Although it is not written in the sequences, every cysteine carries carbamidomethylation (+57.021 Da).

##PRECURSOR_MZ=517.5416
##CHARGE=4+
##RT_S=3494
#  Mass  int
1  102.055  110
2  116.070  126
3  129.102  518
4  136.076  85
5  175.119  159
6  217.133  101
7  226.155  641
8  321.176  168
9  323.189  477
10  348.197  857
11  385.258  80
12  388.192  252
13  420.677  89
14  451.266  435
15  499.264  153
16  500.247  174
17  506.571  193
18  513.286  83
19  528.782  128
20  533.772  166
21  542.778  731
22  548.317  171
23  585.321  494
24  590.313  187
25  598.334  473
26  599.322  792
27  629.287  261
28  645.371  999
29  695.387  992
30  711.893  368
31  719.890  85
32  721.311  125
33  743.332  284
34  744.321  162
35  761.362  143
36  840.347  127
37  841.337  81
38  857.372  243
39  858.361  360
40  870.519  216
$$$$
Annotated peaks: y5 = 645.37, b10²⁺ = 599.32, b9²⁺ = 542.78, y5²⁺ = 323.19, b12²⁺ = 711.89, y7 = 870.52, b10-H2O²⁺ = 590.31, y4 = 548.32, b5²⁺ = 321.18, b9-H2O²⁺ = 533.77, y1 = 175.12, b8²⁺ = 499.26, immonium E = 102.06, immonium Y = 136.08, precursor-NH3⁴⁺ = 513.29, y3 = 385.26
Likeliest peptide: RVRNDLENSLPKPYLPR [confident, 99%]
PTMs: none
Molecular formula: C91H151N29O26
Theoretical neutral mass: 2066.1385 Da
Precursor error: -0.6 ppm
Backbone bonds with an ion: 8 of 16
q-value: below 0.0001
Precursor neutral mass: 2066.137 Da
Residues whose order the peaks leave open: R1-D5, L6-N8, P11-K12, L15-P16
Further peaks fit a co-eluting peptide: VREDENNPFYLR [z=3] - y3 = 451.27, b4 = 500.25, y4 = 598.33, b5 = 629.29, y5 = 695.39, b6 = 743.33, b7 = 857.37

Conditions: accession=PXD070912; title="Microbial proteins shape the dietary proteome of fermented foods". Metaproteomic survey of 17 fermented foods, each analysed in triplicate, to measure how much microbial protein contributes to the food proteome. This subset holds three tempeh runs. Enzymatic digestion was performed using trypsin. Run on Orbitrap Exploris 480, fragmented with HCD.